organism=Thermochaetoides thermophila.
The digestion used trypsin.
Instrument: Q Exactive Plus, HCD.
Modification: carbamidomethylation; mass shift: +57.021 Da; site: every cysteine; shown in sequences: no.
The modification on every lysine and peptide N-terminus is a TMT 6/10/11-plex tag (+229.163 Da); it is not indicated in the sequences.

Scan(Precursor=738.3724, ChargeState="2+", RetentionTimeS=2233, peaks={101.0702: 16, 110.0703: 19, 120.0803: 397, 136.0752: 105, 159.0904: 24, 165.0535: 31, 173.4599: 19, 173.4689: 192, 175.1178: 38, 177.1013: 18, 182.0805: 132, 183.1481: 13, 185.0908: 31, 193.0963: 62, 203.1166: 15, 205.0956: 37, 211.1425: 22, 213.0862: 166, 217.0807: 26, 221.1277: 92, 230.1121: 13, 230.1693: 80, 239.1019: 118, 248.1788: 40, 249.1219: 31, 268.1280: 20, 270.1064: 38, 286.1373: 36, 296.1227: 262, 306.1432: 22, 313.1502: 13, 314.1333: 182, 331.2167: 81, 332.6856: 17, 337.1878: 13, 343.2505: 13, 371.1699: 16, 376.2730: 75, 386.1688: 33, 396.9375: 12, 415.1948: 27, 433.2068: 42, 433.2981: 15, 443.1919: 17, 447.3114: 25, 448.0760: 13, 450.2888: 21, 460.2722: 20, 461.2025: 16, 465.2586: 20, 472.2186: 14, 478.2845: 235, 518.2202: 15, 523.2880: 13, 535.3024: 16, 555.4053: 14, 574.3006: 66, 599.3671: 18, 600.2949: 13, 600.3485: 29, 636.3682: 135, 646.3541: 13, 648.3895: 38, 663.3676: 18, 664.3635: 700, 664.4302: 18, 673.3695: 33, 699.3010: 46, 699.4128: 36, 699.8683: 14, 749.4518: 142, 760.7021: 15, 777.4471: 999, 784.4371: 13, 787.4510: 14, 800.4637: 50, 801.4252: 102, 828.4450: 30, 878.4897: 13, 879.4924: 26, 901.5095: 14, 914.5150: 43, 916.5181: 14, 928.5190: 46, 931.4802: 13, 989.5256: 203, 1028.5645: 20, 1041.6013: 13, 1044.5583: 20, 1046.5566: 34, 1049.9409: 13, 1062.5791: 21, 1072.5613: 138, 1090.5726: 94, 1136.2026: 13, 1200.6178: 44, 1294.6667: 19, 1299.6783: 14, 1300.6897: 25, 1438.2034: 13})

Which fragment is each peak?
182.0805: y1, 239.1019: y2, 386.1688: y3, 699.3010: y6, 331.2167: b1, 478.2845: b2, 664.3635: b3, 777.4471: b4, 989.5256: b6, 1090.5726: b7, 1294.6667: b9, 460.2722: b2-H2O, 646.3541: b3-H2O, 1072.5613: b7-H2O, 450.2888: a2, 636.3682: a3, 749.4518: a4, 1062.5791: a7, 177.1013: internal-FG-CO, 183.1481: internal-LP-CO, 185.0908: internal-PD-CO, 205.0956: internal-FG, 211.1425: internal-LP, 213.0862: internal-PD, 217.0807: internal-DT, 221.1277: internal-TF-CO, 249.1219: internal-TF, 296.1227: internal-PDT-H2O, 306.1432: internal-TFG, 314.1333: internal-PDT, 461.2025: internal-PDTF, 518.2202: internal-PDTFG, 120.0803: imm F, 136.0752: imm Y, 159.0904: imm W, 230.1693: cleaved tag

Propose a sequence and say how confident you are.
TFWLPDTFGY
Chance of being right: 0.99

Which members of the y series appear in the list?
y1, y2, y3 and y6.

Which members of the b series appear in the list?
b1, b2, b3, b4, b6, b7 and b9.

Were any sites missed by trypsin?
Missed cleavages: none.